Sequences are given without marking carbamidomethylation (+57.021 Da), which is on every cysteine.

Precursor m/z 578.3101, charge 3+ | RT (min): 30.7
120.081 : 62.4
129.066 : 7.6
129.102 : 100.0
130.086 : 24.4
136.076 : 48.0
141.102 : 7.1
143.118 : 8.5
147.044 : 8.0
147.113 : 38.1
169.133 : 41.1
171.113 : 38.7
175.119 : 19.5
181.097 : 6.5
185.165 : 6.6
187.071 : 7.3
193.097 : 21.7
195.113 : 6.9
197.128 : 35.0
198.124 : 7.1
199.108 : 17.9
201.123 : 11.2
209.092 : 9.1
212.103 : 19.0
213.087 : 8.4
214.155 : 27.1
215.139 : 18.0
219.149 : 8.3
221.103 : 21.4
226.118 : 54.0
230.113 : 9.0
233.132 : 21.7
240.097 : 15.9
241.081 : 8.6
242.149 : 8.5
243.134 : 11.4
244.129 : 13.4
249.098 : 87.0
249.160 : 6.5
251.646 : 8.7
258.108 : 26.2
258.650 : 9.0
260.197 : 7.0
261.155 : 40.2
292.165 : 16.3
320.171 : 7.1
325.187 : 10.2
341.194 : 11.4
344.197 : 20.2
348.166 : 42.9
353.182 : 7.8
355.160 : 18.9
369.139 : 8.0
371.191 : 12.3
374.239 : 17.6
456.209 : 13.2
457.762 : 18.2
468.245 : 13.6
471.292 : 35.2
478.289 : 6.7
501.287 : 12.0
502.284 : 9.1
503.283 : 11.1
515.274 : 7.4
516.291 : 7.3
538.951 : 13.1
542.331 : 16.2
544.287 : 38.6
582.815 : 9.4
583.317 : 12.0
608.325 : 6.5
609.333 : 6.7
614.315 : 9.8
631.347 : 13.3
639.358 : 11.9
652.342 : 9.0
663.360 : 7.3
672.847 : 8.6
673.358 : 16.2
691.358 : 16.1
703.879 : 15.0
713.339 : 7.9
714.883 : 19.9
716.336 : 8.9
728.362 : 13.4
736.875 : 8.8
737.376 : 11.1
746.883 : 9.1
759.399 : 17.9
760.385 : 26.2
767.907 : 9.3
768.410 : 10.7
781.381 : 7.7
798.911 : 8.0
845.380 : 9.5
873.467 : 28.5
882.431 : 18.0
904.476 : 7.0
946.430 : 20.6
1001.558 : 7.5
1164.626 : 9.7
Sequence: TPQEIYKLEQEINK
ID confidence: very high, 99%
Mods: none
Chemical formula: C77H125N19O26
Protein: Methyl-accepting chemotaxis protein (VSAL_I1636, B6EMD7)
Position in protein: 78-91
Organism: Aliivibrio salmonicida
Order not fixed by the main ion series: T1-P2
Peak labels: {"147.113": "y1", "261.155": "y2", "374.239": "y3", "503.283": "y4", "631.347": "y5", "760.385": "y6", "873.467": "y7", "1001.558": "y8", "501.287": "y8^2", "1164.626": "y9", "582.815": "y9^2", "639.358": "y10^2", "703.879": "y11^2", "767.907": "y12^2", "199.108": "b2", "456.209": "b4", "129.102": "y1-18", "130.086": "y1-17", "244.129": "y2-17", "614.315": "y5-17", "759.399": "y12-17^2", "181.097": "b2-18", "171.113": "a2", "353.182": "int(QEI-18)", "355.160": "int(PQE)", "371.191": "int(QEI)", "468.245": "int(PQEI)", "136.076": "imm. Y", "583.317": "y9^2 iso1", "768.410": "y12^2 iso1"}

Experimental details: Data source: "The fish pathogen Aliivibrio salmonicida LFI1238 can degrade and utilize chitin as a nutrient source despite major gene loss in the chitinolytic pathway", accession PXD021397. Biological source: Aliivibrio salmonicida LFI1238. Sample conditions: strain: LFI1238; medium: minimal medium with 1% beta-chitin as sole carbon source; time: mid-exponential phase. The protease here was trypsin. MS2 spectra: HCD, acquired on Q Exactive.